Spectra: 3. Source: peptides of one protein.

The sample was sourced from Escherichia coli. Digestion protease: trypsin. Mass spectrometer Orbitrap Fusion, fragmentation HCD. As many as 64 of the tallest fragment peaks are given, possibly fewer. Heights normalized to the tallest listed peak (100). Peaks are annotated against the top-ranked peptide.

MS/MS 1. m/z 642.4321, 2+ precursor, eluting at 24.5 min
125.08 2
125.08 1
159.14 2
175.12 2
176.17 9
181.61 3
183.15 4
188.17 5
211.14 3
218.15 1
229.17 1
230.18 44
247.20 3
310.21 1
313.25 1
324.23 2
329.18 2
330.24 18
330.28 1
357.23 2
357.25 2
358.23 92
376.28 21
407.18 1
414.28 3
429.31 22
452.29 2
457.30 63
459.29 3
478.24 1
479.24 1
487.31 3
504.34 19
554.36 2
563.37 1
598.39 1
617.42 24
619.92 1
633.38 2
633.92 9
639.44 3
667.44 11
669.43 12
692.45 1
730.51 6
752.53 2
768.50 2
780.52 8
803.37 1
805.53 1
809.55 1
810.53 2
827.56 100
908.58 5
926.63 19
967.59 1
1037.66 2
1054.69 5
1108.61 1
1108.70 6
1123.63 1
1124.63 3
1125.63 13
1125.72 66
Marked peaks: 183.15 PI-CO internal | 211.14 PI internal | 310.21 VPI internal | 324.23 PIL internal | 330.24 a1 | 357.25 y4-NH3 2+ | 358.23 b1 | 376.28 y1 | 414.28 y5 2+ | 429.31 a2 | 457.30 b2 | 487.31 y2-NH3 | 504.34 y2 | 554.36 b3 | 617.42 y3 | 633.92 parent-NH3 2+ | 639.44 a4 | 667.44 b4 | 730.51 y4 | 752.53 a5 | 780.52 b5 | 810.53 y5-NH3 | 827.56 y5 | 908.58 b6 | 926.63 y6
Putative IDs:
1. [+229.1629]-QVPILQK[+229.1629] (99%)

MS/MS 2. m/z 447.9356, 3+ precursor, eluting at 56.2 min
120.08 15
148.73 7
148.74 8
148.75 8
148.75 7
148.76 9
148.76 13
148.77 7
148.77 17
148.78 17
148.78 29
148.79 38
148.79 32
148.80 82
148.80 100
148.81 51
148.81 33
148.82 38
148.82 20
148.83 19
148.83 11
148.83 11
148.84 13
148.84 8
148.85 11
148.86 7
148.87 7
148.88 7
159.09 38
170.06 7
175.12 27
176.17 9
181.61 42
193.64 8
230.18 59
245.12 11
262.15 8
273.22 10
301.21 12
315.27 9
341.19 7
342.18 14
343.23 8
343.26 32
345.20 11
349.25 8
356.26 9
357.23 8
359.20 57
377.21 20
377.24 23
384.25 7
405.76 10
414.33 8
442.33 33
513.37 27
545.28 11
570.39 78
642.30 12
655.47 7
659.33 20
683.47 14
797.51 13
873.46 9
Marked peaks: 159.09 W immonium | 175.12 y1 | 245.12 y2-NH3 | 262.15 y2 | 315.27 a1 | 341.19 y3-H2O | 342.18 y3-NH3 | 343.26 b1 | 359.20 y3 | 414.33 a2 | 442.33 b2 | 513.37 b3 | 545.28 y4 | 570.39 b4 | 642.30 y5-NH3 | 655.47 a5 | 659.33 y5 | 683.47 b5 | 797.51 b6
Putative IDs:
1. [+229.1629]-LVAGINWPSR (99%)

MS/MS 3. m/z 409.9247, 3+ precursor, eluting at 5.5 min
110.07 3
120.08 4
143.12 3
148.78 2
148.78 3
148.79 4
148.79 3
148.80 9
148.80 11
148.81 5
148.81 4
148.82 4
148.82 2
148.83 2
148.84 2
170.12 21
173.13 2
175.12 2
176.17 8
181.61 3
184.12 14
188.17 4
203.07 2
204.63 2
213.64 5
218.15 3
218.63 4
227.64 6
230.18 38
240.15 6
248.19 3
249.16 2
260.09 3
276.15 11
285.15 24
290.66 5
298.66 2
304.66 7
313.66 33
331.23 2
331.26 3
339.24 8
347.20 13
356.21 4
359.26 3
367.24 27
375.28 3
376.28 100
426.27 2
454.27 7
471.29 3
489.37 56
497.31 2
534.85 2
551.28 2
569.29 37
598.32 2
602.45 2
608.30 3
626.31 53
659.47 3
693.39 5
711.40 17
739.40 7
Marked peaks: 110.07 H immonium | 184.12 b1 2+ | 218.63 b2-H2O 2+ | 227.64 b2 2+ | 276.15 b3-H2O 2+ | 285.15 b3 2+ | 304.66 b4-H2O 2+ | 313.66 b4 2+ | 339.24 a1 | 359.26 y1-NH3 | 367.24 b1 | 376.28 y1 | 426.27 a2 | 454.27 b2 | 489.37 y2 | 551.28 b3-H2O | 569.29 b3 | 598.32 a4 | 602.45 y3 | 608.30 b4-H2O | 626.31 b4 | 659.47 y4 | 711.40 a5 | 739.40 b5
Putative IDs:
1. [+229.1629]-HSDGLIK[+229.1629] (98%)

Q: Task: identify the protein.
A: Glutaredoxin 2 (grxB, P0AC61).

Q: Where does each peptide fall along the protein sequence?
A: QVPILQK (47-53), HSDGLIK (139-145), LVAGINWPSR (184-193).

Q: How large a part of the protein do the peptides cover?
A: They cover 24 of 215 residues (11%).